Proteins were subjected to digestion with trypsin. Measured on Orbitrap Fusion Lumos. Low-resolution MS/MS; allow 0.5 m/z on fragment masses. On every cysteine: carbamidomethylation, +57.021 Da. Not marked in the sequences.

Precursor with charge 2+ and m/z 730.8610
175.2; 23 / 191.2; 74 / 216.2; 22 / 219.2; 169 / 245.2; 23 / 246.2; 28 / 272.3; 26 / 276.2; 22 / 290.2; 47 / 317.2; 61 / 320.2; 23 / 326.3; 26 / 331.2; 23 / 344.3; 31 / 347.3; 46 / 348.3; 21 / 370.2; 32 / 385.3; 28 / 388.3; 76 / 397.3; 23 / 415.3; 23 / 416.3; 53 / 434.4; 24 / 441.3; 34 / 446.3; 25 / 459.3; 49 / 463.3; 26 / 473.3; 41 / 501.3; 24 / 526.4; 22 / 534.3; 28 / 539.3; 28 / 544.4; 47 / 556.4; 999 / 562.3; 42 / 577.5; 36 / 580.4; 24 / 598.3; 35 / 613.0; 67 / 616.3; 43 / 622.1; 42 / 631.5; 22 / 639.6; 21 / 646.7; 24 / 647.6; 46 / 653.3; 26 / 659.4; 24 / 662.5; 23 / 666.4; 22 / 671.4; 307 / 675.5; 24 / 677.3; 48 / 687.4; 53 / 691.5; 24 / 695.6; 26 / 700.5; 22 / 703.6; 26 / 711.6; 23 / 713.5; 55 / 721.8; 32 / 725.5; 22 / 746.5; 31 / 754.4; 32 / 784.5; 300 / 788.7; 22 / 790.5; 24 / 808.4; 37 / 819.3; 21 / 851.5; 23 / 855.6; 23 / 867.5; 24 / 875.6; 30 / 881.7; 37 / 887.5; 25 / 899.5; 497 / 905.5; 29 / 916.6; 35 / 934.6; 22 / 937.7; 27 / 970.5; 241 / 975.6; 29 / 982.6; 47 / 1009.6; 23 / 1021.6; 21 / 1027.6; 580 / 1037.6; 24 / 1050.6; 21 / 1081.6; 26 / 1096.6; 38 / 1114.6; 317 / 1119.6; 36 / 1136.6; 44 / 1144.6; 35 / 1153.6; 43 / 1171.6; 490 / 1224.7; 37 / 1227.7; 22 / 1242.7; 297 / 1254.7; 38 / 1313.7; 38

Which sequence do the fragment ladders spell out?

The precursor appears at m/z 730.8610 with charge 2+; its neutral mass is 1459.707 Da.

y ions, from the C-terminus, starting at water plus a proton (19.018):
y1 175.2: +156.2 = R
y2 246.2: +71.0 = A
y3 317.2: +71.0 = A
y4 388.3: +71.1 = A
y5 459.3: +71.0 = A
y6 556.4: +97.1 = P
y7 671.4: +115.0 = D
y8 784.5: +113.1 = L/I
y9 899.5: +115.0 = D
y10 970.5: +71.0 = A
y11 1027.6: +57.1 = G
y12 1114.6: +87.0 = S
y13 1171.6: +57.0 = G
y14 1242.7: +71.1 = A
y15 1313.7: +71.0 = A
How far from the last y ion to MH+? 147.0 = F

b ladder from the N-terminus, baseline proton = 1.007:
b2 219.2: +218.2 = a gap (could be A + F, or A + M(+15.99), or M + S, in either order)
b3 290.2: +71.0 = A
b4 347.3: +57.1 = G
b5 434.4: +87.1 = S
b? 562.3: +127.9 = a gap (could be K/Q, or A + G, in either order)
b? 677.3: +115.0 = D
b? 790.5: +113.2 = L/I
b? 905.5: +115.0 = D
b? 1144.6: +239.1 = residues not identified by this step
Beyond the last b ion, up to the whole peptide (MH+, less water): 298.1 = residues not identified by this step

The match is the peptide FAAGSGADLDPAAAAR. Its calculated mass is 1459.706 Da. The ladders do not distinguish L from I.

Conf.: 0.99
What each peak is: y1 175.2 | a2 191.2 | b2 219.2 | y2 246.2 | b3-H2O 272.3 | b3 290.2 | y3 317.2 | b4 347.3 | y4 388.3 | b5-H2O 416.3 | b5 434.4 | y5 459.3 | a6 463.3 | b6-H2O 473.3 | a7 534.3 | y6-NH3 539.3 | b7-H2O 544.4 | y6 556.4 | b7 562.3 | b8-H2O 659.4 | y7 671.4 | b8 677.3 | y8 784.5 | b9 790.5 | b10-H2O 887.5 | y9 899.5 | b10 905.5 | y10 970.5 | y11-H2O 1009.6 | y11 1027.6 | y12-H2O 1096.6 | y12 1114.6 | b13 1144.6 | y13-H2O 1153.6 | y13 1171.6 | y14-H2O 1224.7 | y14 1242.7 | y15 1313.7